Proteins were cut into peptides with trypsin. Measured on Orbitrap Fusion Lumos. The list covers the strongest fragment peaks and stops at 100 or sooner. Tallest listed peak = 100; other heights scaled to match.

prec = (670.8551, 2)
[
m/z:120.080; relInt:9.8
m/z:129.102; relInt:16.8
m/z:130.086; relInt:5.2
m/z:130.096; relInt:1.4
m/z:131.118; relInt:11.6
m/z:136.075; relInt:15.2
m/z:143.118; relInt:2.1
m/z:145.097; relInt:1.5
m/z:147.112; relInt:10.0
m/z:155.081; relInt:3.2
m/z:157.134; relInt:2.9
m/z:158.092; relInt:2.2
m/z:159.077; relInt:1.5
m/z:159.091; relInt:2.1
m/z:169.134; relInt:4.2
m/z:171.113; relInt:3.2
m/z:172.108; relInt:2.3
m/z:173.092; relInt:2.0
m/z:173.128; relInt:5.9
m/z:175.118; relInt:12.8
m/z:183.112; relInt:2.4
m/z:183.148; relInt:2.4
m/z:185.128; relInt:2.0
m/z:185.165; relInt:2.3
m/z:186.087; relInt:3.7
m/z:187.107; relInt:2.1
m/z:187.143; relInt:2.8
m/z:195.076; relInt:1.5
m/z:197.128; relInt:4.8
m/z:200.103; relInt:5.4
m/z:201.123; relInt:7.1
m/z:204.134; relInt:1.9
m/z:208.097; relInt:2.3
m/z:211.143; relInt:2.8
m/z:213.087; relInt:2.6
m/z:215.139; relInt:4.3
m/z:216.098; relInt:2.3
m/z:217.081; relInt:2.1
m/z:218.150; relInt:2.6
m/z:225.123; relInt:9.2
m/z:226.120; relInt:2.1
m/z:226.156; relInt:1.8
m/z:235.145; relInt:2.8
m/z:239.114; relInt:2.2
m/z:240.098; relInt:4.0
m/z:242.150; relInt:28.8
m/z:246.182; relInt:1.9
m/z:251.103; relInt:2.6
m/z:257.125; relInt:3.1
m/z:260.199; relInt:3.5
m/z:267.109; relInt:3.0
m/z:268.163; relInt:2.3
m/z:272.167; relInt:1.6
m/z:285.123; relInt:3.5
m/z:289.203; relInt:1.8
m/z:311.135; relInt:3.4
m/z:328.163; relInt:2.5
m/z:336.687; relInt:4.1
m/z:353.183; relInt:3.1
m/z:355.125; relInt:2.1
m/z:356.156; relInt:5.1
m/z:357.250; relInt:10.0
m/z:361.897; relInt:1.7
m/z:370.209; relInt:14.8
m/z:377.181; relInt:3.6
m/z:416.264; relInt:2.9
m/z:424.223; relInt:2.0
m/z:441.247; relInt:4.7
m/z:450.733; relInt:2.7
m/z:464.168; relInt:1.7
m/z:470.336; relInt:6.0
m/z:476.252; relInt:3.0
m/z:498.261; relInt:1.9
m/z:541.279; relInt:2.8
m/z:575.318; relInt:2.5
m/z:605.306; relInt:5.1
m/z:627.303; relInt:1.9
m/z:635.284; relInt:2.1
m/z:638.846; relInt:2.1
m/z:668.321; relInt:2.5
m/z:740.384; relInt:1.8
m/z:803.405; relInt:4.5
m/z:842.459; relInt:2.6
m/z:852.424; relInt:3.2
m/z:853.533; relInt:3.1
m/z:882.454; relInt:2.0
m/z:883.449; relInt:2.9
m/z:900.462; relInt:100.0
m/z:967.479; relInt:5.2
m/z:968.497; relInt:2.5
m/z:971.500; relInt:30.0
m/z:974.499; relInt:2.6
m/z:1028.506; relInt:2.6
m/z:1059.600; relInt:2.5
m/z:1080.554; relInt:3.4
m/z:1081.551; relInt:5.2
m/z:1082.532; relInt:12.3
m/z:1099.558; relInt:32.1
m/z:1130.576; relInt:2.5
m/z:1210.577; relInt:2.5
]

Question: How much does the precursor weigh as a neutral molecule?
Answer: In daltons, 1339.696, from (m/z − 1.00728) × 2.

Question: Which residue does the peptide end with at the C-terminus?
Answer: R, arginine.

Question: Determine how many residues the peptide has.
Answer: Length: 12 residues.

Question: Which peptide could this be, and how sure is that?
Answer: LQQAPMPVVSN[Deamidated]R
Estimated probability: 98%

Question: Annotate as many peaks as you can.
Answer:
  900.462 y8
  1099.558 y10
  971.500 y9
  242.150 b2
  370.209 b3
  175.118 y1
  1082.532 y10-NH3
  225.123 b2-NH3
  200.103 int. QA
  1081.551 y10-H2O
  605.306 y11-H2O++
  197.128 int. PV
  441.247 b4
  803.405 y7
  169.134 int. PV-CO
  336.687 y6++
  377.181 y3
  257.125 int. QQ
  353.183 b3-NH3
  476.252 y4
  883.449 y8-NH3
  541.279 y10-H2O++
  450.733 y8++
  328.163 int. QQA
  1210.577 y11-NH3
  575.318 y5
  172.108 int. QA-CO
  158.092 y1-NH3
  187.107 int. VS
  882.454 y8-H2O
  424.223 b4-NH3
  498.261 int. PVVSN[Deamidated]

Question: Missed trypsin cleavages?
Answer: None were missed.

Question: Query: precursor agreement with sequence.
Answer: The calculated m/z equals 670.8532; accordingly, the error equals +2.9 ppm.